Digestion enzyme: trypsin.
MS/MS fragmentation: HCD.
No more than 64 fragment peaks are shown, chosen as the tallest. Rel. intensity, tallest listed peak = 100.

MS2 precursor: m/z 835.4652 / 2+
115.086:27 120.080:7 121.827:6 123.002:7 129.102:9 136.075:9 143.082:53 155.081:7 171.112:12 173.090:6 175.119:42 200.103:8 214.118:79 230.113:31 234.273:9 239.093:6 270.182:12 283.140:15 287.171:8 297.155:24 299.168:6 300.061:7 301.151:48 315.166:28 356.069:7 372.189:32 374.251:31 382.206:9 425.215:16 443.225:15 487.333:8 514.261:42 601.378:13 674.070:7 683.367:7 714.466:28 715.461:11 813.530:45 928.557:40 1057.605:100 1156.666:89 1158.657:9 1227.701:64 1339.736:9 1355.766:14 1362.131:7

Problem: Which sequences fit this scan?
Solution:
1. (+43.01)-VATQAVEDVLNIAKR	0.99

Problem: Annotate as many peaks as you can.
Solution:
- 1057.61: y9
- 1156.67: y10
- 214.12: b2
- 1227.70: y11
- 143.08: b1
- 301.15: internal-ATQ
- 813.53: y7
- 175.12: y1
- 514.26: b5
- 928.56: y8
- 372.19: internal-ATQA
- 374.25: y3
- 230.11: internal-TQ
- 315.17: b3
- 714.47: y6
- 115.09: a1
- 297.16: b3-H2O
- 425.22: b4-H2O
- 283.14: internal-ATQ-H2O
- 443.23: b4
- 1355.77: y12
- 601.38: y5
- 171.11: internal-AV
- 287.17: a3
- 487.33: y4
- 200.10: internal-QA
- 155.08: internal-AT-H2O
- 173.09: internal-AT